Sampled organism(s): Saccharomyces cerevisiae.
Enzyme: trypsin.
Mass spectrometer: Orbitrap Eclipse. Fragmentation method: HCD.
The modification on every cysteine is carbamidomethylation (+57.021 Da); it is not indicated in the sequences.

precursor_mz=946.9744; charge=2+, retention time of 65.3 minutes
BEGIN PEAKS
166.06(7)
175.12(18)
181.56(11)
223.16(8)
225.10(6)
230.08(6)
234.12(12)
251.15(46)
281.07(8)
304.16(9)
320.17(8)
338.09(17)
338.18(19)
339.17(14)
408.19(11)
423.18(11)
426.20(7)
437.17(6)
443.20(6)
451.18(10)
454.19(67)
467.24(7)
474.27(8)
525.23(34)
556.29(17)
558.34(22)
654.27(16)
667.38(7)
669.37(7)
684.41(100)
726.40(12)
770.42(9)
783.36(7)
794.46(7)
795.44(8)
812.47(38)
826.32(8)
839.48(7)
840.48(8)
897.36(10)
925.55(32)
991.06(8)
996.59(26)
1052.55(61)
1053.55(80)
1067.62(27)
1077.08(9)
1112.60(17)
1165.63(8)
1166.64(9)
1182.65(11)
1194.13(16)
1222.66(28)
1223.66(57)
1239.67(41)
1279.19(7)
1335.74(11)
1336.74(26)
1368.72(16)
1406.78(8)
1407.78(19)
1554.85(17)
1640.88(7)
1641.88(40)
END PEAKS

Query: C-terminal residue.
Arginine (R)

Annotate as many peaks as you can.
y1+ at 175.12, y2+ at 304.16, y3+ at 474.27, y5+ at 684.41, y6+ at 812.47, y7+ at 925.55, y8+ at 996.59, y9+ at 1067.62, y10+ at 1182.65, y11+ at 1239.67, y12+ at 1368.72, b3+ at 339.17, b4+ at 454.19, b5+ at 525.23, b6+ at 654.27, b8+ at 826.32, b9+ at 897.36, y5-NH3+ at 667.38, y6-H2O+ at 794.46, y6-NH3+ at 795.44, y10-NH3+ at 1165.63, b4-NH3+ at 437.17, a4+ at 426.20, int(ND) at 230.08, y10-NH3+ iso1 at 1166.64

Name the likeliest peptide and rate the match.
[-17.0265]-QLNDAEGDAALQPLK[+42.0106]ER (99%)

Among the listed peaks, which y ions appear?
y1, y2, y3, y5, y6, y7, y8, y9, y10, y11 and y12.